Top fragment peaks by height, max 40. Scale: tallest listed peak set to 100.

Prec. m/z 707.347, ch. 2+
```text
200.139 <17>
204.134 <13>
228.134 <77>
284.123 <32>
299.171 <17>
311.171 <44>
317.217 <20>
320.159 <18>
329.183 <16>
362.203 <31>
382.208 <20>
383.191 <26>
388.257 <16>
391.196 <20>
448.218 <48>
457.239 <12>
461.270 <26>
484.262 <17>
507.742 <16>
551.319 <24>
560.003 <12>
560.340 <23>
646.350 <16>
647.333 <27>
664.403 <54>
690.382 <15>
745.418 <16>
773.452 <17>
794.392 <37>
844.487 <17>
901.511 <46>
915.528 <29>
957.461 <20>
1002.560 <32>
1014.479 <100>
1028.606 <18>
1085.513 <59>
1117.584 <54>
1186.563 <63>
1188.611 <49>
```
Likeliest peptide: [Carbamyl]-AITAGYFYHTAR - 99%
Chemical formula: C65H92N18O18
Calculated monoisotopic mass: 1412.6837 Da
Protein: Pre-mRNA-splicing factor ATP-dependent RNA helicase DHX16 (DHX16, O60231)
Order not shown by the fragments: A1-I2, F7-Y8, H9-R12
Explained peaks: a2+ 200.139, b2+ 228.134, b3-H2O+ 311.171, b3+ 329.183, b4-H2O+ 382.208, b5+ 457.239, y4+ 484.262, y8++ 507.742, y6+ 794.392, y7+ 957.461, y8+ 1014.479, y9+ 1085.513, y10+ 1186.563

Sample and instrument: Species of origin: Homo sapiens. Sample details: strain: NB4; material: cells; medium: RPMI-1640; method: label-free nanoLC-MS/MS, Q Exactive, Top10 HCD. Proteins were digested with trypsin. How were the ions fragmented? By HCD.